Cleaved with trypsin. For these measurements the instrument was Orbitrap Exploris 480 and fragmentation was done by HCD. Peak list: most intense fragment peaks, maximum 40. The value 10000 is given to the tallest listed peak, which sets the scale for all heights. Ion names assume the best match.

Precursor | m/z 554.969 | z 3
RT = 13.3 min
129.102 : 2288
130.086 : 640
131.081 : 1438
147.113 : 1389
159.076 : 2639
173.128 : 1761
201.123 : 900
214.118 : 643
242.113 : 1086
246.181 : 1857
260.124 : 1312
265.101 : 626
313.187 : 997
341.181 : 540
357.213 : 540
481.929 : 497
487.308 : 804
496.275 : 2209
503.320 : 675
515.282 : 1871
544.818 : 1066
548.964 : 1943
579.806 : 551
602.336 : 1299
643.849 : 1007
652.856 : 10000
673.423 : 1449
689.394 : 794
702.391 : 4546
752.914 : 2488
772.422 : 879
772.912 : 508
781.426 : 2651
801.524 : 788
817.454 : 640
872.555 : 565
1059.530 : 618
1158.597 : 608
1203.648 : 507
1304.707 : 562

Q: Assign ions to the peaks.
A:
129.102  y1-H2O
130.086  y1-NH3
131.081  a2
147.113  y1
159.076  b2
173.128  TV-CO internal
201.123  TV internal
242.113  b3-H2O
246.181  y2
260.124  b3
341.181  b4-H2O
357.213  y3-H2O
487.308  y9++
503.320  y4
544.818  y10++
548.964  precursor-H2O+++
602.336  y11++
643.849  y12-H2O++
652.856  y12++
673.423  y6
702.391  y13++
752.914  y14++
772.422  y15-H2O++
772.912  y15-NH3++
781.426  y15++
801.524  y7
872.555  y8
1203.648  y11
1304.707  y12

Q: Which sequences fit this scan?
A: TGTVTDDTAKAVKEVK [0.99]

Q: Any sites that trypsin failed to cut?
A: Missed cleavages: 2; C-terminal to K10 and K13.

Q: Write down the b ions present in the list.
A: b2 and b3.